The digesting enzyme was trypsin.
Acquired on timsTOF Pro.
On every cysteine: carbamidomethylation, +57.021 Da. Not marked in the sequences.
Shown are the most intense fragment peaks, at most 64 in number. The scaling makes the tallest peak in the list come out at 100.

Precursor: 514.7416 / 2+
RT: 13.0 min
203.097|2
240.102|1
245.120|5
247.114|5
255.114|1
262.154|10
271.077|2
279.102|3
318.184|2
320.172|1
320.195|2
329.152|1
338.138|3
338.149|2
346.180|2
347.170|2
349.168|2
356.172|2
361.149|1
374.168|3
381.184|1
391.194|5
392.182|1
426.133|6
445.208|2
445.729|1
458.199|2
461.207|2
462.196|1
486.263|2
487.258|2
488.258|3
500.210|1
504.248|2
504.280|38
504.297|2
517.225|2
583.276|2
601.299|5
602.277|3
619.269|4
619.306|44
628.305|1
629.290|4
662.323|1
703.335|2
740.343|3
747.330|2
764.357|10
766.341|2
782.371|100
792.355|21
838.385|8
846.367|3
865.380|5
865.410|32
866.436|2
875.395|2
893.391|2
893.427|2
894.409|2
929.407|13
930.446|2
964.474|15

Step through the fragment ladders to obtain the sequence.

The precursor appears at m/z 514.7416 with charge 2+; its neutral mass is 1027.469 Da.

y series, read from the C-terminus, beginning at water plus a proton (19.018):
y2 262.154: +243.136 = a gap that could be D + K, or R + S
y3 391.194: +129.040 = E
y4 504.280: +113.086 = L/I
y5 619.306: +115.026 = D
y6 782.371: +163.065 = Y
y7 929.407: +147.036 = M(+15.99)
Between the last y ion and the whole peptide (MH+): 99.07 = V

Combined: VM(ox)YDLE<243.136>. These steps give only the mass of each gap. Read L as L or I.

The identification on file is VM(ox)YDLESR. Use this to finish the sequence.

243.136: SR, 243.133 by calculation
The whole peptide comes to 1027.464 Da, against 1027.469 measured.

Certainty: confident
Assignments: b2 = 247.114; y2 = 262.154; b3-CH4SO = 346.180; y3-NH3 = 374.168; y3 = 391.194; YDL internal = 392.182; M(ox)YD internal = 426.133; b4-CH4SO = 461.207; y4-H2O = 486.263; y4-NH3 = 487.258; y4 = 504.280; y5-H2O = 601.299; y5-NH3 = 602.277; y5 = 619.306; b6-CH4SO = 703.335; y6-H2O = 764.357; y6 = 782.371; y7-CH4SO = 865.410; y7 = 929.407